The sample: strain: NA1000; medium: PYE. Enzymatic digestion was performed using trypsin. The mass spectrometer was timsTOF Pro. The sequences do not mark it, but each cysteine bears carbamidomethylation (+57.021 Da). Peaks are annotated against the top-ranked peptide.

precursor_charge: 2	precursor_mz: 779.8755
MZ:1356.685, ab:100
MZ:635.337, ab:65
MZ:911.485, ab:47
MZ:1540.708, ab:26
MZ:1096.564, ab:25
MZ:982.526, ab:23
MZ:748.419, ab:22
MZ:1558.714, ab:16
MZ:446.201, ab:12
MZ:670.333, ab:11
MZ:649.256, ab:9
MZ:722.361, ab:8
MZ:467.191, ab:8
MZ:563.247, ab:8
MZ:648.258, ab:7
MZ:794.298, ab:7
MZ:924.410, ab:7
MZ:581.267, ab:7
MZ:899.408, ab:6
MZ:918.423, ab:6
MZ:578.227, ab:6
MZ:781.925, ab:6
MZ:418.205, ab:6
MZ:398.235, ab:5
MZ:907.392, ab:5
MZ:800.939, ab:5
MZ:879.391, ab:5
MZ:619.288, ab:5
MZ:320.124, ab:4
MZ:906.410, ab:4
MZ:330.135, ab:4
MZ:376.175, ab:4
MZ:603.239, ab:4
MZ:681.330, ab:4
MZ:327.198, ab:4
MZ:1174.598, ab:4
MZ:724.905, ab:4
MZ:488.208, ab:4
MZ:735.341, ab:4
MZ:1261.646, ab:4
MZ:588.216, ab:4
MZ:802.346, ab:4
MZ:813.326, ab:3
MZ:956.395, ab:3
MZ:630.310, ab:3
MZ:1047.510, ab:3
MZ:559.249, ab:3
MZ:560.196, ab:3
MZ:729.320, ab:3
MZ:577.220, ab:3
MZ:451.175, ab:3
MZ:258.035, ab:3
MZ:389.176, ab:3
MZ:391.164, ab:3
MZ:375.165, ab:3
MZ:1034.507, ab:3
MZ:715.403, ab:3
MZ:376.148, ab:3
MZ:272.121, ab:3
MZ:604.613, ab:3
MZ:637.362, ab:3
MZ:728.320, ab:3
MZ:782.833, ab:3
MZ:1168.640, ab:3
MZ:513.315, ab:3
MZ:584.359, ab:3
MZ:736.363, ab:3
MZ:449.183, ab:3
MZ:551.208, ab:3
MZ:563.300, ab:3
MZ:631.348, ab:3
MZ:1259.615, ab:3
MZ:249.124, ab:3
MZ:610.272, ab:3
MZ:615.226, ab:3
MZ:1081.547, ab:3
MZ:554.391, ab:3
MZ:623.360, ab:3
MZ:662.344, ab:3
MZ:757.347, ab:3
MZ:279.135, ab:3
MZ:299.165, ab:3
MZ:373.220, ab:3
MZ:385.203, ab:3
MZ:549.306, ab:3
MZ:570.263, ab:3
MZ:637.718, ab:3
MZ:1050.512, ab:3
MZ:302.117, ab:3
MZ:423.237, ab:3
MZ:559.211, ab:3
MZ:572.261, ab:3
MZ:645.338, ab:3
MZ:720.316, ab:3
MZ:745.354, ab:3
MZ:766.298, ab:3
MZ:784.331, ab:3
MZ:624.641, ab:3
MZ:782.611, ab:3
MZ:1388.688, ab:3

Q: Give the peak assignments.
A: 635.337 = y5, 748.419 = y6 +L, 911.485 = y7 +Y, 982.526 = y8 +A, 1096.564 = y9 +N, 1259.615 = y10 +Y, 630.310 = y10²⁺, 1356.685 = y11 +P, 722.361 = y12²⁺ +S, 577.220 = b5, 648.258 = b6 +A, 924.410 = b8 +YL, 670.333 = y11-NH3²⁺, 559.211 = b5-H2O, 560.196 = b5-NH3, 794.298 = b7-NH3, 906.410 = b8-H2O, 907.392 = b8-NH3, 272.121 = a3, 375.165 = PYN internal, 376.148 = PYD internal, 446.201 = PYNA internal

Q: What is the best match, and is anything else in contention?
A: DSPYNAYLPYDIK
Confidence: very strong
Lower-ranked matches: none

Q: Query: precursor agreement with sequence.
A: Compared with the calculated m/z (779.8748), the error amounts to +0.8 ppm.

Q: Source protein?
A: TonB-dependent receptor (CCNA_03574, A0A0H3CDQ6), residues 444 to 456.

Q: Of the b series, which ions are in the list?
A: b5, b6 and b8.

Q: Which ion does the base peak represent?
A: m/z: 1356.685 | Ion: y11 | Description: the last 11 residues (PYNAYLPYDIK), charge 1+